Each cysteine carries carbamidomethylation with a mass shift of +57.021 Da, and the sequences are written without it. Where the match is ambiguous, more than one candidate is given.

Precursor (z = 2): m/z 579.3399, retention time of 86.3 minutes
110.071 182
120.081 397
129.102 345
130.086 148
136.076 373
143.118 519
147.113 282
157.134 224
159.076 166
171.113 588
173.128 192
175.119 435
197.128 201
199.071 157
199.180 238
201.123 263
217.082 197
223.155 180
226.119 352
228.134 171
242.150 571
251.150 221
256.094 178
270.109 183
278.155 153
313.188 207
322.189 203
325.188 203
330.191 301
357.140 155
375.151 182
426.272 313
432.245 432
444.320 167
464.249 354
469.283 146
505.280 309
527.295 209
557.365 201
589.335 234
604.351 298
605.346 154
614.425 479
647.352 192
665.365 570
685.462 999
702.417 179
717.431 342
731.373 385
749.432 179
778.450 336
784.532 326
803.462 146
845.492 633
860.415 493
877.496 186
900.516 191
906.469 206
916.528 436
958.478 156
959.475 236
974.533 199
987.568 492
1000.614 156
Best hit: VAAAGAIVGAVMK
Confidence in the match: confident
PTMs: none
Chemical formula: C51H92N14O14S
Calculated monoisotopic mass: 1156.6638 Da
Cleavages seen: 8 of 12
Source protein: Aspartyl/glutamyl-tRNA(Asn/Gln) amidotransferase subunit B (gatB, P9WN61)
Position in protein: 475-487
Neutral mass: 1156.665 Da
Residues the ladder does not order: V1-A2, G5-A6, G9-V11
Assignments: 129.102 [y1-H2O] | 130.086 [y1-NH3] | 143.118 [a2] | 147.113 [y1] | 171.113 [b2] | 228.134 [internal VGA] | 242.150 [b3] | 278.155 [y2] | 313.188 [b4] | 505.280 [y5] | 604.351 [y6] | 717.431 [y7] | 845.492 [y9] | 916.528 [y10] | 987.568 [y11]
Likely interfering peptide: IHAITELVEGQNPSTK [z=3] - 251.150 [b2] | 322.189 [b3] | 432.245 [y4] | 665.365 [b6] | 731.373 [y7] | 778.450 [b7] | 860.415 [y8] | 959.475 [y9]

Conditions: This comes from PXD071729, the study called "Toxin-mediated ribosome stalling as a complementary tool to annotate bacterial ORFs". The sample was sourced from Mycobacterium tuberculosis H37Rv. The digesting enzyme was trypsin. Note that the instrument was Orbitrap Eclipse.